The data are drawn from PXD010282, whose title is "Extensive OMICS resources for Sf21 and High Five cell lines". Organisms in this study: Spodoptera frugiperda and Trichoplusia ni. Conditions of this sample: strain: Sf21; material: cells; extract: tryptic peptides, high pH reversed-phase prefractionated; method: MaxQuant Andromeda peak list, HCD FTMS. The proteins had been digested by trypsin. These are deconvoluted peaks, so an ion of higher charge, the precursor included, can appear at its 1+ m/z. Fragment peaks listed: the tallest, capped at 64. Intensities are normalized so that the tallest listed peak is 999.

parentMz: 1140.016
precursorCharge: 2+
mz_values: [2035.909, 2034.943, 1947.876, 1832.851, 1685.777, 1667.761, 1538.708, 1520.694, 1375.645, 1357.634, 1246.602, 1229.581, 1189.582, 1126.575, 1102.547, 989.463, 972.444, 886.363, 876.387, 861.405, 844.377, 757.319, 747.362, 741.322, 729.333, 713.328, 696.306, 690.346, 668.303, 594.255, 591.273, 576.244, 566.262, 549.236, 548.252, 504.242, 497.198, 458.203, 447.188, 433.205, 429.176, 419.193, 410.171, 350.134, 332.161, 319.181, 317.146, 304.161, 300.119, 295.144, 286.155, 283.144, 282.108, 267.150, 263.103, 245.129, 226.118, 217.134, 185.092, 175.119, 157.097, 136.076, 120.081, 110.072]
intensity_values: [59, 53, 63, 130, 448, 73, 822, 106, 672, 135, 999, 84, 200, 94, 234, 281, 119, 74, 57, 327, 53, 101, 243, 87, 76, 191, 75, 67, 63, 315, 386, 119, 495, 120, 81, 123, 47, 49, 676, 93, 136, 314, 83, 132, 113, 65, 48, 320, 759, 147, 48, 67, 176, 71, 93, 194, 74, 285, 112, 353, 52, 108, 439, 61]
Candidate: FPSDFFYEGSLQNGVSAEER
Assignment confidence: 99%
PTMs: none; Calculated monoisotopic mass: 2278.0178 Da; Explained intensity: 91%; Cleavages seen: 18 of 19; Neutral mass: 2278.017 Da
Assigned peaks: 1246.602 y12, 1538.708 y14, 300.119 internal-PSD, 447.188 b4, 1375.645 y13, 566.262 a5, 1685.777 y15, 120.081 immonium F, 591.273 y5, 175.119 y1, 861.405 y8, 304.161 y2, 594.255 b5, 419.193 a4, 217.134 a2, 989.463 y9, 747.362 y7, 1102.547 y10, 1189.582 y11, 245.129 b2, 713.328 a6, 282.108 internal-PSD-H2O, 295.144 internal-FF, 429.176 b4-H2O, 1357.634 y13-H2O, 350.134 internal-SDF, 1832.851 y16, 504.242 y4, 576.244 b5-H2O, 972.444 y9-NH3, 332.161 b3, 185.092 internal-PS, 136.076 immonium Y, 1520.694 y14-H2O, 757.319 internal-PSDFFY, 263.103 internal-DF, 433.205 y3, 741.322 b6, 1229.581 y12-NH3, 410.171 internal-DFF, 1667.761 y15-H2O, 267.150 internal-FF-CO, 690.346 y6, 1947.876 y17, 844.377 y8-NH3, 157.097 internal-GV, 286.155 y2-H2O